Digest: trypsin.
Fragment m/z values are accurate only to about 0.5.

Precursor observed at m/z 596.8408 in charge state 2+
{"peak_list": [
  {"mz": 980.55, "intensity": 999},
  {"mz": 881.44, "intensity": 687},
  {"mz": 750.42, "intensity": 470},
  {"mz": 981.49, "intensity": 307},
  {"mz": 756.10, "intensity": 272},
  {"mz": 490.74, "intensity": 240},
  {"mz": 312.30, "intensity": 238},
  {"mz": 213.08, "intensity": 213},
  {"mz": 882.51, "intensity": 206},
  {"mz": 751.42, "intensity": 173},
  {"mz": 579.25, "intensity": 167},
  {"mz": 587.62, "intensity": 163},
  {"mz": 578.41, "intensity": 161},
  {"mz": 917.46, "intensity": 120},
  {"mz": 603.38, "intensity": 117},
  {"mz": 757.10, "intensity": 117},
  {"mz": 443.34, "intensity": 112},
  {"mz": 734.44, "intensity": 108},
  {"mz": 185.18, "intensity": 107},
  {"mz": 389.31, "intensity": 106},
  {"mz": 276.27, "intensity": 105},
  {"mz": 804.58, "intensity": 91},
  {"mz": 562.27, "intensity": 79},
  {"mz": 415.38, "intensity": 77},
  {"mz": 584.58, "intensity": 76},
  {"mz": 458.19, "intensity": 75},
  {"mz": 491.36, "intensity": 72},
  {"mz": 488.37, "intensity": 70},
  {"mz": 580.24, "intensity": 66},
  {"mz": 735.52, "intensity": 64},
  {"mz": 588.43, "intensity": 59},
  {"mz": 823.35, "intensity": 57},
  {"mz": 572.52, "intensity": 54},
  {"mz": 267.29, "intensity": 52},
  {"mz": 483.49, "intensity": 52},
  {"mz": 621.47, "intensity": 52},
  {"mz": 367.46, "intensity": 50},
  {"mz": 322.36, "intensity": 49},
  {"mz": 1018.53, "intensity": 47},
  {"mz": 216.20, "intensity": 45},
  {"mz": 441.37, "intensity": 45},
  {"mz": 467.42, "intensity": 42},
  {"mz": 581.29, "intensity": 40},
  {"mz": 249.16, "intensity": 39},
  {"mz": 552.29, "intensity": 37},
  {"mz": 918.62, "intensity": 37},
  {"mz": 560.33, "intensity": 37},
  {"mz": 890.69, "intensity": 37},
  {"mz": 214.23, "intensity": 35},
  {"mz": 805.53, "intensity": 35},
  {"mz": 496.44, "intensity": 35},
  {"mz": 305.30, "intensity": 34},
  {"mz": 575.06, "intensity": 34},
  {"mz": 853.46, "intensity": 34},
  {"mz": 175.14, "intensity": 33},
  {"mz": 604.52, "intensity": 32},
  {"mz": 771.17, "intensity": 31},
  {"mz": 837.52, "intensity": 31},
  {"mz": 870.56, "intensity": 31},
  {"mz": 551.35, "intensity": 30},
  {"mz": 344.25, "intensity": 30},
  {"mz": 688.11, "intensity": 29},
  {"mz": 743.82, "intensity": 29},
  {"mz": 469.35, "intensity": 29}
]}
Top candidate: VLVMFDVITR [99%]
Explained intensity: 67%
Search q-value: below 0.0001
Stretches of unproven order: V1-L2
Assignments:
175.14  y1
185.18  a2
213.08  b2
276.27  y2
312.30  b3
389.31  y3
415.38  a4
441.37  y7^2+
443.34  b4
488.37  y4
490.74  y8^2+
587.62  precursor-H2O^2+
603.38  y5
604.52  y5 M+1
750.42  y6
751.42  y6 M+1
804.58  b7
805.53  b7 M+1
881.44  y7
882.51  y7 M+1
917.46  b8
918.62  b8 M+1
980.55  y8
981.49  y8 M+1
1018.53  b9